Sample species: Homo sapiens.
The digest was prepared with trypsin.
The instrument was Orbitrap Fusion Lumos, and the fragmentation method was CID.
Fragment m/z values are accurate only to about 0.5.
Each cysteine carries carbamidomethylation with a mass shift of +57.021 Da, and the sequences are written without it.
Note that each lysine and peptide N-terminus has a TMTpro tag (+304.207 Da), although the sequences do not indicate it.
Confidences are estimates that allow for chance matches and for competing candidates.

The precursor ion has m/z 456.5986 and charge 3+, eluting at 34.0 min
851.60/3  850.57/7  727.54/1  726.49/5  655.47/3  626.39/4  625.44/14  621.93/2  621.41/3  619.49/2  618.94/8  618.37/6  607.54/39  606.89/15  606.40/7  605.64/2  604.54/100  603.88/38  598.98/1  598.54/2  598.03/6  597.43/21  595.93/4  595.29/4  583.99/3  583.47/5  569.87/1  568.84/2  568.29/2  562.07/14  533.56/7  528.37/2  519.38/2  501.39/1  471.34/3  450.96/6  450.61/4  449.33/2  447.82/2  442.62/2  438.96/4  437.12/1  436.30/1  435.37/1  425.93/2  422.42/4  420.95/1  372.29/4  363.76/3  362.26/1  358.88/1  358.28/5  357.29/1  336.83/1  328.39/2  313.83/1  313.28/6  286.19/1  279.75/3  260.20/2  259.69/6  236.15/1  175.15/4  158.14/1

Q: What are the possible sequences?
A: GRPGAPGPAGAR
Certainty: confident, 99%

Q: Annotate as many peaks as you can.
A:
m/z 597.43: b11++ or b3-H2O
m/z 625.44: y7
m/z 562.07: b10++
m/z 850.57: y10
m/z 313.28: y7++
m/z 726.49: b5-NH3
m/z 626.39: y7 13C
m/z 175.15: y1
m/z 655.47: b4-NH3
m/z 851.60: y10 13C
m/z 471.34: y5
m/z 528.37: y6
m/z 449.33: b7++
m/z 727.54: b5-NH3 13C

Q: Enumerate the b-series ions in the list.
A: b7 and b10.